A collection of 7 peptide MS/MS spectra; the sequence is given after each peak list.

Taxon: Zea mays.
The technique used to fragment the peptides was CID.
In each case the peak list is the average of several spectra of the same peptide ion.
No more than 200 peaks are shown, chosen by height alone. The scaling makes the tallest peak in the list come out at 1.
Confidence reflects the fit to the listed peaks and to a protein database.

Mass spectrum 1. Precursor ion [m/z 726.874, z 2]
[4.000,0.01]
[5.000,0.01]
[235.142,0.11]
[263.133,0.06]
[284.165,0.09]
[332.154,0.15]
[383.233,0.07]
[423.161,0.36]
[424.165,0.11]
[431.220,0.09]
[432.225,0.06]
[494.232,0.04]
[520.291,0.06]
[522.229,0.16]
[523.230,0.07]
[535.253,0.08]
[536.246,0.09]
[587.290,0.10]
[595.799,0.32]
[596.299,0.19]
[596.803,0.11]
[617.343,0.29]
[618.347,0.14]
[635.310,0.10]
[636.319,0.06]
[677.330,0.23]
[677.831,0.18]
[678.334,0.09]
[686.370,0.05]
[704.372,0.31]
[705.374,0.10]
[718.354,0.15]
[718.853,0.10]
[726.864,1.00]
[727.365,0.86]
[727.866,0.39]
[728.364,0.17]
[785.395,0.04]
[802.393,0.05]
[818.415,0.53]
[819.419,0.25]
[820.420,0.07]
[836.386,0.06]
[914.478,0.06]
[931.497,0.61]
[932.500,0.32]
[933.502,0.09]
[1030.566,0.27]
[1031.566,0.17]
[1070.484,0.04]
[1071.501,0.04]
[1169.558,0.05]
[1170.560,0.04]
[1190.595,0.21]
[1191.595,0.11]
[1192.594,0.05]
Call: VYC[+57.0215]VLNSPHVHK
Match confidence: 99%
Theoretical neutral mass: 1451.7344 Da
Assignments: 284.165 y2, 383.233 y3, 520.291 y4, 617.343 y5, 704.372 y6, 818.415 y7, 931.497 y8, 1030.566 y9, 1190.595 y10, 595.799 y10(2+), 677.330 y11(2+), 263.133 b2, 423.161 b3, 522.229 b4, 635.310 b5, 836.386 b7, 1070.484 b9, 1169.558 b10, 686.370 y6-H2O, 914.478 y8-NH3, 587.290 y10-NH3(2+), 235.142 a2, 494.232 a4, 718.354 prec-NH3(2+), 726.864 prec(2+), 536.246 internal YC[+57.0215]VL, 424.165 b3 isotope, 523.230 b4 isotope, 596.299 y10(2+) isotope, 596.803 y10(2+) 2nd isotope, 618.347 y5 isotope, 636.319 b5 isotope, 677.831 y11(2+) isotope, 678.334 y11(2+) 2nd isotope, 705.374 y6 isotope, 718.853 prec-NH3(2+) isotope, 727.365 prec(2+) isotope, 727.866 prec(2+) 2nd isotope, 728.364 prec(2+) 3rd isotope, 819.419 y7 isotope, 820.420 y7 2nd isotope, 932.500 y8 isotope, 933.502 y8 2nd isotope, 1031.566 y9 isotope, 1071.501 b9 isotope, 1170.560 b10 isotope, 1191.595 y10 isotope, 1192.594 y10 2nd isotope

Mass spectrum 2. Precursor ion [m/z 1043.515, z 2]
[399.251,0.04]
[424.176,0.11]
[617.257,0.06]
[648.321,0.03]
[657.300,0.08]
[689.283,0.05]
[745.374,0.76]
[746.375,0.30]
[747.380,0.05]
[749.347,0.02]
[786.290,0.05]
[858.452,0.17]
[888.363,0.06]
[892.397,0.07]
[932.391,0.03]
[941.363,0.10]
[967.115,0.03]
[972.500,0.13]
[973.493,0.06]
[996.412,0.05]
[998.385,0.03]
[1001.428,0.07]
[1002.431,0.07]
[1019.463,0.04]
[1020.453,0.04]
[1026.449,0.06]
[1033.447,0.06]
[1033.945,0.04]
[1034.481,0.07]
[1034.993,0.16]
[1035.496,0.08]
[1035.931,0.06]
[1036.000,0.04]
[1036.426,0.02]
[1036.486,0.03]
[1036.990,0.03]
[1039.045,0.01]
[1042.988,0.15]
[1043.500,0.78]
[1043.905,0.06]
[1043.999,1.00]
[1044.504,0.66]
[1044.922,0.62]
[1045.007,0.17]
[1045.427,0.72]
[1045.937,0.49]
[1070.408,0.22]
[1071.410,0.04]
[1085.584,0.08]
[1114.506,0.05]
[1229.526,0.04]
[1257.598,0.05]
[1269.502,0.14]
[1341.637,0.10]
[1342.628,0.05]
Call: VLEDC[+57.0215]ANQALNLPGSAQTGK
Match confidence: 90%
Theoretical neutral mass: 2085.0161 Da
Assignments: 648.321 y7, 745.374 y8, 858.452 y9, 972.500 y10, 1085.584 y11, 617.257 b5, 1001.428 b9, 1114.506 b10, 1341.637 b12, 1034.481 prec-H2O(2+), 1034.993 prec-NH3(2+), 1043.500 prec(2+), 746.375 y8 isotope, 747.380 y8 2nd isotope, 973.493 y10 isotope, 1002.431 b9 isotope, 1035.496 prec-NH3(2+) isotope, 1036.000 prec-NH3(2+) 2nd isotope, 1036.486 prec-NH3(2+) 3rd isotope, 1043.999 prec(2+) isotope, 1044.504 prec(2+) 2nd isotope, 1045.007 prec(2+) 3rd isotope, 1342.628 b12 isotope

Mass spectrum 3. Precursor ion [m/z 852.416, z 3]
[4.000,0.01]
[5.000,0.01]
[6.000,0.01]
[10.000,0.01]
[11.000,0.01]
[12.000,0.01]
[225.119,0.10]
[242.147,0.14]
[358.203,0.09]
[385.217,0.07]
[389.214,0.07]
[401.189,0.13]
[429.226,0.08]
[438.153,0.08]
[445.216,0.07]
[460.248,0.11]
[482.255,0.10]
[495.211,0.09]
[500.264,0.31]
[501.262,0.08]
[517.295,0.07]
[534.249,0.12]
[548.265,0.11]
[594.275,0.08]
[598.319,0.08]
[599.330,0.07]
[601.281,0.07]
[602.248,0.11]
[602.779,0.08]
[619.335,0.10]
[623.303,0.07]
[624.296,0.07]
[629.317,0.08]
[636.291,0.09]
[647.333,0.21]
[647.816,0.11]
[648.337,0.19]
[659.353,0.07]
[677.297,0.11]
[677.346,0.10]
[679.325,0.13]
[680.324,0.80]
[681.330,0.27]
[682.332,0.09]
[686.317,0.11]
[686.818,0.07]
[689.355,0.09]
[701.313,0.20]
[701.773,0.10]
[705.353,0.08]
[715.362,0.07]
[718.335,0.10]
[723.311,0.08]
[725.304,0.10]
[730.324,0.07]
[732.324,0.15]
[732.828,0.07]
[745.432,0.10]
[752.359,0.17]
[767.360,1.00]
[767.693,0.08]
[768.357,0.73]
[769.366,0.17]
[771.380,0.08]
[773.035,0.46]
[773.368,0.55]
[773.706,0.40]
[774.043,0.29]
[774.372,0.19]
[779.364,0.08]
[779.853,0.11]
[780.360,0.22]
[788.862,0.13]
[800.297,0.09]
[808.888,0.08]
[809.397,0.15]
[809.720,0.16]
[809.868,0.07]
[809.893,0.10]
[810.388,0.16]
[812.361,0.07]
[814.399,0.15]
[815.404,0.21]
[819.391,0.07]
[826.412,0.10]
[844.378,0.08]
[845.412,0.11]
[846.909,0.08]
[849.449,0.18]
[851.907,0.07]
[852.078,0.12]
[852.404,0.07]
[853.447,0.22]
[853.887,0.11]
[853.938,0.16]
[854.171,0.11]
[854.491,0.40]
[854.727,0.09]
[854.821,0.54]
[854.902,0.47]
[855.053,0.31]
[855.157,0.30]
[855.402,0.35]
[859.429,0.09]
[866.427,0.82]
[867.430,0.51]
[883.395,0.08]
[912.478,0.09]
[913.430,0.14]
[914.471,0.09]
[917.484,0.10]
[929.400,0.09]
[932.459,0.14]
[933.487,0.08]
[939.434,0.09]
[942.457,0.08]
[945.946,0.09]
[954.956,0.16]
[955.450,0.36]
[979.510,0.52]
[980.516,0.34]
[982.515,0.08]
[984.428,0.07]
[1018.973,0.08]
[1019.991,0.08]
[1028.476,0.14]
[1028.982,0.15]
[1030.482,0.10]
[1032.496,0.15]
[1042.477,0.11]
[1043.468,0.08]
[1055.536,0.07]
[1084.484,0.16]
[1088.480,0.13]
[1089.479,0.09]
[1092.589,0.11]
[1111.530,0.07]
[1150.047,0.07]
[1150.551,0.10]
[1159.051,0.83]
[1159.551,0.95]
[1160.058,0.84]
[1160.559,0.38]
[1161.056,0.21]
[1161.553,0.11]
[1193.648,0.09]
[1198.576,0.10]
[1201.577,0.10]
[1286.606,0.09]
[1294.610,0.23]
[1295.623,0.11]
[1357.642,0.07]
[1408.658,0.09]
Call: VASEIFPDDN[+0.9840]IC[+57.0215]TLLVSGYANAGK
Match confidence: 99%
Theoretical neutral mass: 2554.2261 Da
Assignments: 389.214 y4, 460.248 y5, 623.303 y6, 680.324 y7, 767.360 y8, 866.427 y9, 979.510 y10, 1092.589 y11, 1193.648 y12, 677.346 y13(2+), 954.956 y18(2+), 1028.476 y19(2+), 819.391 y23(3+), 500.264 b5, 647.333 b6, 859.429 b8, 945.946 y18-H2O(2+), 482.255 b5-H2O, 629.317 b6-H2O, 619.335 a6, 852.404 prec(3+), 358.203 internal IFP, 501.262 b5 isotope, 681.330 y7 isotope, 682.332 y7 2nd isotope, 768.357 y8 isotope, 769.366 y8 2nd isotope, 867.430 y9 isotope, 955.450 y18(2+) isotope, 980.516 y10 isotope, 1028.982 y19(2+) isotope

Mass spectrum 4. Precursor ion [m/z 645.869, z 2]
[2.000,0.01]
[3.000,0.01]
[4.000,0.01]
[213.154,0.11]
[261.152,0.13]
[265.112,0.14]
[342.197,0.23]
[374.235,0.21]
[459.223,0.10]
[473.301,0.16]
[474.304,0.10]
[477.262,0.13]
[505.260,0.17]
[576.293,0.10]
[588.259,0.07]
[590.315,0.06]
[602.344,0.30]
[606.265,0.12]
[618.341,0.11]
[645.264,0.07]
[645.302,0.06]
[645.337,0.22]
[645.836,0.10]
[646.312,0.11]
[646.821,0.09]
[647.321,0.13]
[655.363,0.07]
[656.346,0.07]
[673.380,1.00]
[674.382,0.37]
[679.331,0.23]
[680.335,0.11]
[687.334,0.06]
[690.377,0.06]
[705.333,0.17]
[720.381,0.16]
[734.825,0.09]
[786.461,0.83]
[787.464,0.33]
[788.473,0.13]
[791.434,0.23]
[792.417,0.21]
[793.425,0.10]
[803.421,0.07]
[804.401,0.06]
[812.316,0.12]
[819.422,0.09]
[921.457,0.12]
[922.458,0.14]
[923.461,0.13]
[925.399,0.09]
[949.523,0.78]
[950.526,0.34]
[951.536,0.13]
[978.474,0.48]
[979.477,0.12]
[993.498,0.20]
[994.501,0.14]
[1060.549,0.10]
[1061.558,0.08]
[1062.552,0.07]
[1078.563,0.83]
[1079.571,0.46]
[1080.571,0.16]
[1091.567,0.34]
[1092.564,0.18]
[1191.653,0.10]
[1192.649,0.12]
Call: VLEYIAEVINK
Match confidence: 99%
Theoretical neutral mass: 1289.7231 Da
Assignments: 261.152 y2, 374.235 y3, 473.301 y4, 602.344 y5, 673.380 y6, 786.461 y7, 949.523 y8, 1078.563 y9, 1191.653 y10, 213.154 b2, 342.197 b3, 505.260 b4, 618.341 b5, 655.363 y6-H2O, 656.346 y6-NH3, 1060.549 y9-H2O, 477.262 a4, 474.304 y4 isotope, 674.382 y6 isotope, 787.464 y7 isotope, 788.473 y7 2nd isotope, 950.526 y8 isotope, 951.536 y8 2nd isotope, 1061.558 y9-H2O isotope, 1062.552 y9-H2O 2nd isotope, 1079.571 y9 isotope, 1080.571 y9 2nd isotope, 1192.649 y10 isotope

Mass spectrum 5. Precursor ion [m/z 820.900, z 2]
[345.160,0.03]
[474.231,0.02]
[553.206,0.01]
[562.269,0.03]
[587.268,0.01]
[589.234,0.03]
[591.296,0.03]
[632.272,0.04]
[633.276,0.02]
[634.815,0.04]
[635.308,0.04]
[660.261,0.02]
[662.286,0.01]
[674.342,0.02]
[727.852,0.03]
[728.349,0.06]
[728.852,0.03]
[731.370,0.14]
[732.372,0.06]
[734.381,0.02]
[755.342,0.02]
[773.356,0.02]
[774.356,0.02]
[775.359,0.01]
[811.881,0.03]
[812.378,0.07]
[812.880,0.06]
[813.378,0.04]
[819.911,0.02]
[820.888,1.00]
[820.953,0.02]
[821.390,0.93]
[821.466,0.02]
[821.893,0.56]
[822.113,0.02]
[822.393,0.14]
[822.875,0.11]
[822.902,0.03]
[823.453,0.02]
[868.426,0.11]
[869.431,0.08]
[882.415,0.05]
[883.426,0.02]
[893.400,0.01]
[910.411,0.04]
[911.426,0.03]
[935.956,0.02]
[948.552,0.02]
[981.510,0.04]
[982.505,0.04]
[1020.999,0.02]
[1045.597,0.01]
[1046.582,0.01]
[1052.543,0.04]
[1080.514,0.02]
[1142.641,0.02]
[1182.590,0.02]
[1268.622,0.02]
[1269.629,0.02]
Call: WWSEALHGISNQGR
Match confidence: 99%
Theoretical neutral mass: 1639.7855 Da
Assignments: 474.231 y4, 674.342 y6, 731.370 y7, 868.426 y8, 981.510 y9, 1052.543 y10, 591.296 y11(2+), 1268.622 y12, 634.815 y12(2+), 727.852 y13(2+), 589.234 b4, 660.261 b5, 773.356 b6, 910.411 b7, 1080.514 b9, 755.342 b6-H2O, 345.160 a2, 632.272 a5, 882.415 a7, 811.881 prec-H2O(2+), 812.378 prec-NH3(2+), 820.888 prec(2+), 633.276 a5 isotope, 635.308 y12(2+) isotope, 732.372 y7 isotope, 812.880 prec-NH3(2+) isotope, 813.378 prec-NH3(2+) 2nd isotope, 821.390 prec(2+) isotope, 821.893 prec(2+) 2nd isotope, 822.393 prec(2+) 3rd isotope, 869.431 y8 isotope, 883.426 a7 isotope, 911.426 b7 isotope, 982.505 y9 isotope, 1269.629 y12 isotope

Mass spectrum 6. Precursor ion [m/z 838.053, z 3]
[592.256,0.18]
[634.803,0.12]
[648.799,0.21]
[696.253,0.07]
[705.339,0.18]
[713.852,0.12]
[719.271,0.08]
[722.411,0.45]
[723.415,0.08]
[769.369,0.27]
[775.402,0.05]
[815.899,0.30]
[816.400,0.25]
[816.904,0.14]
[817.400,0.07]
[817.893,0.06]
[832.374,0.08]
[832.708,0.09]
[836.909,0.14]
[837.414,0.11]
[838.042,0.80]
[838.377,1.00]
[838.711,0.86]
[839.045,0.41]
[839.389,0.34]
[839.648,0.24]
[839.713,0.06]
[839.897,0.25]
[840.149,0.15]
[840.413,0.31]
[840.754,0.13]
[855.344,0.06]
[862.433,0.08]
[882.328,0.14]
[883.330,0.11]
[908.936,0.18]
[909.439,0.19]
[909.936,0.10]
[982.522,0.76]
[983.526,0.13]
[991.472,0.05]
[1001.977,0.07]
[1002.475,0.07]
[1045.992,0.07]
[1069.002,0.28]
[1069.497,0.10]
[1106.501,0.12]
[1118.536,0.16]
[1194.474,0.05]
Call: YN[+0.9840]GSSWWPSQVIDESC[+57.0215]VGSKPK
Match confidence: 90%
Theoretical neutral mass: 2511.1376 Da
Assignments: 775.402 y7, 862.433 y8, 991.472 y9, 1106.501 y10, 815.899 y15(2+), 908.936 y16(2+), 1001.977 y17(2+), 696.253 b6, 882.328 b7, 1194.474 b10, 832.374 prec-NH3(3+), 838.042 prec(3+), 816.400 y15(2+) isotope, 816.904 y15(2+) 2nd isotope, 817.400 y15(2+) 3rd isotope, 832.708 prec-NH3(3+) isotope, 838.377 prec(3+) isotope, 838.711 prec(3+) 2nd isotope, 839.045 prec(3+) 3rd isotope, 883.330 b7 isotope, 909.439 y16(2+) isotope, 909.936 y16(2+) 2nd isotope, 1002.475 y17(2+) isotope

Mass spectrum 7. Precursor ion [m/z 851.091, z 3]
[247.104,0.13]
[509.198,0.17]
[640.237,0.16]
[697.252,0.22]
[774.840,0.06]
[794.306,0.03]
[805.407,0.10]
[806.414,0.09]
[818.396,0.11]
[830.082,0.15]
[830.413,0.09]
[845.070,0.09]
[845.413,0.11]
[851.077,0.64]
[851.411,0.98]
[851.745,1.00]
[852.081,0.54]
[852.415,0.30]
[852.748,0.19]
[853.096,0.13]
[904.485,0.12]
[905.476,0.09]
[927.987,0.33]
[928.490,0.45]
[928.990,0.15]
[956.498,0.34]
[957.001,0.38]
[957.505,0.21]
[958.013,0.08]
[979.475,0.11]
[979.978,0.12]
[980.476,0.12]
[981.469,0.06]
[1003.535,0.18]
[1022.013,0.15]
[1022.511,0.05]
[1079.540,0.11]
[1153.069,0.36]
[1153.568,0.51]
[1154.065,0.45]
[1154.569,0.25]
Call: VM[+15.9949]FDMGPPISSELQVVSFHTVSK
Match confidence: 90%
Theoretical neutral mass: 2550.2498 Da
Assignments: 805.407 y7, 904.485 y8, 1003.535 y9, 927.987 y17(2+), 956.498 y18(2+), 1022.013 y19(2+), 1079.540 y20(2+), 1153.069 y21(2+), 247.104 b2, 509.198 b4, 640.237 b5, 697.252 b6, 794.306 b7, 845.070 prec-H2O(3+), 851.077 prec(3+), 806.414 y7 isotope, 845.413 prec-H2O(3+) isotope, 851.411 prec(3+) isotope, 851.745 prec(3+) 2nd isotope, 852.081 prec(3+) 3rd isotope, 905.476 y8 isotope, 928.490 y17(2+) isotope, 928.990 y17(2+) 2nd isotope, 957.001 y18(2+) isotope, 957.505 y18(2+) 2nd isotope, 958.013 y18(2+) 3rd isotope, 1022.511 y19(2+) isotope, 1153.568 y21(2+) isotope, 1154.065 y21(2+) 2nd isotope, 1154.569 y21(2+) 3rd isotope